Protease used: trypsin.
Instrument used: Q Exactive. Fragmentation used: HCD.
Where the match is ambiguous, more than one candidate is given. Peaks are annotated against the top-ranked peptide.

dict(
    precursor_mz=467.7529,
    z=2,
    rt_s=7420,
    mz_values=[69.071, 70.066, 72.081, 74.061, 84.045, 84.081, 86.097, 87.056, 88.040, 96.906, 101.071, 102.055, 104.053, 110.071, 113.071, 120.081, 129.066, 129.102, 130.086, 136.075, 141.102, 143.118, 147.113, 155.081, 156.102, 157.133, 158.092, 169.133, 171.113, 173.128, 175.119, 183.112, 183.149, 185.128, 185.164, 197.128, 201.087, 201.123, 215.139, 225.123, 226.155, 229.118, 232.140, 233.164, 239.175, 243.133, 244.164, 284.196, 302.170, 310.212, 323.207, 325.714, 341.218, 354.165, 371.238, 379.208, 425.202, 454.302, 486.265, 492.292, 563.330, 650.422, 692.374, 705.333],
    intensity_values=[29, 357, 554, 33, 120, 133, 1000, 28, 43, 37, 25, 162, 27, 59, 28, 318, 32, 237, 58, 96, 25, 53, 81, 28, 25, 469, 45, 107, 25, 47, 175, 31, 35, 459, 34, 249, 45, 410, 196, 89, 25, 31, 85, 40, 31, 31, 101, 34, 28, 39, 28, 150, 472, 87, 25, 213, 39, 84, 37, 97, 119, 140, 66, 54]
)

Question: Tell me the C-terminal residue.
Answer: That is arginine (R).

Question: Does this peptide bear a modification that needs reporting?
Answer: No, none.

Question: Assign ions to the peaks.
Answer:
175.12  y(1)
232.14  y(2)
379.21  y(3)
492.29  y(4)
563.33  y(5)
692.37  y(6)
243.13  b(2)
158.09  y(1)-NH3
225.12  b(2)-H2O
354.17  b(3)-H2O
425.20  b(4)-H2O
102.06  a(1)
215.14  a(2)
84.05  E-H2O immonium
86.10  L/I immonium
120.08  F immonium

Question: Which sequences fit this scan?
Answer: ELEAIFGR
Probability correct: 0.99
Further peaks fit a co-eluting peptide: ALVPVLPPK [z=2] - y(1) 147.11, b(2) 185.13, y(2) 244.16, b(3) 284.20, y(3) 341.22, y(4) 454.30, y(6) 650.42